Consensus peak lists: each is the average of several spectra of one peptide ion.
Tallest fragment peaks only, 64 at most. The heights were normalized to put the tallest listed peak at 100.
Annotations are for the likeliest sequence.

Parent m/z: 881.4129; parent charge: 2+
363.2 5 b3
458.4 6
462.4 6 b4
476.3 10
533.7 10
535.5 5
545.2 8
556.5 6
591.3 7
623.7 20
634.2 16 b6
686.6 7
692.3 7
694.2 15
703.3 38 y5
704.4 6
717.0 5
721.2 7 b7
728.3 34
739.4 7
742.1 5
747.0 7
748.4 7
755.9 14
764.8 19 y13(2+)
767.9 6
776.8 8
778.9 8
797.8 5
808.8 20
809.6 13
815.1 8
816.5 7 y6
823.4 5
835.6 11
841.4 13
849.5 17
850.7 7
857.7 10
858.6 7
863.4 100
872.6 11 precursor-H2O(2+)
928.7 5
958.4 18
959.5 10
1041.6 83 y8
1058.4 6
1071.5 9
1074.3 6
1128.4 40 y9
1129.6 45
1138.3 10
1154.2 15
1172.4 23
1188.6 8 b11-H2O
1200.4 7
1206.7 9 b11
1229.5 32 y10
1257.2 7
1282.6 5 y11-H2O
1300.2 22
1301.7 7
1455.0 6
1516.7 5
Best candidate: AYQVATSPQLM[Oxidation]DFM[Oxidation]K
Posterior probability: 0.99
Modifications: oxidation on M11 and oxidation on M14 | Calculated mass: 1760.8113 Da | Protein: Oxysterol-binding protein homolog C2F12.05c (SPBC2F12.05c, O14340) | Residues: 126-140 | Organism: Schizosaccharomyces pombe

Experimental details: The sample was prepared from Schizosaccharomyces pombe. Fragmentation: CID. Low-resolution MS/MS; allow 0.5 m/z on fragment masses.